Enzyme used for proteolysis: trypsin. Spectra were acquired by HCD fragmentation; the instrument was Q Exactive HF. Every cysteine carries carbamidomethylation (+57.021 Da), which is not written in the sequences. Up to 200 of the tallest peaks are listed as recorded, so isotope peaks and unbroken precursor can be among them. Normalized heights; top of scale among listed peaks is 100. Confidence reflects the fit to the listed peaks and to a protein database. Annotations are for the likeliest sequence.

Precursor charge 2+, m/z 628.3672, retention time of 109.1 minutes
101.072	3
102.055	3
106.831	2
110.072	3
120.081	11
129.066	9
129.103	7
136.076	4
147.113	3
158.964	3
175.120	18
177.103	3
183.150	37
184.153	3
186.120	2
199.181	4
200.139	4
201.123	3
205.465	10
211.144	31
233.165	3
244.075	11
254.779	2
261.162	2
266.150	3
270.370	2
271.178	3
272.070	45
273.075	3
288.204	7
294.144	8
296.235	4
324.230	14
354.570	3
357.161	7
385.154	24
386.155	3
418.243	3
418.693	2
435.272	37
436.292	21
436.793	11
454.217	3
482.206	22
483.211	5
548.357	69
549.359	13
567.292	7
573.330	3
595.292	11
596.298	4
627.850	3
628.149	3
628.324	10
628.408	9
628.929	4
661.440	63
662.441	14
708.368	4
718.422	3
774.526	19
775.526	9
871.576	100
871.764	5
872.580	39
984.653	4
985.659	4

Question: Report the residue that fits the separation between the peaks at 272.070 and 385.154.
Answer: The interval measures 113.084 and matches leucine or isoleucine (L/I), residue mass 113.084.

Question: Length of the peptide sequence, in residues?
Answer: Number of residues: 10.

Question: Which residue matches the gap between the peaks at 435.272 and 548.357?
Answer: The observed gap, 113.085, agrees with the residue mass of leucine or isoleucine (L/I), 113.084.

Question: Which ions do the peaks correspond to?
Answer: imm(E) at 102.06, imm(F) at 120.08, y1 at 175.12, LP-28 internal at 183.15, LP-28 internal 13C at 184.15, LP internal at 211.14, IF-28 internal at 233.17, a2 at 244.08, IF internal at 261.16, y2-17 at 271.18, b2 at 272.07, b2 13C at 273.08, y2 at 288.20, LPL internal at 324.23, a3 at 357.16, b3 at 385.15, b3 13C at 386.16, y3-17 at 418.24, y3 at 435.27, y7(2+) at 436.29, y7(2+) 13C at 436.79, b4 at 482.21, b4 13C at 483.21, y4 at 548.36, y4 13C at 549.36, b5 at 595.29, b5 13C at 596.30, y5 at 661.44, y5 13C at 662.44, b6 at 708.37, y6 at 774.53, y6 13C at 775.53, y7 at 871.58, y7 13C at 872.58, y8 at 984.65, y8 13C at 985.66

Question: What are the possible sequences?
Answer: (pyro)-ECLPLIIFLR
Estimated probability: 90%

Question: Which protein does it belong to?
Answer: Small ribosomal subunit protein eS4, X isoform (RPS4X, P62701), residues 40 to 49.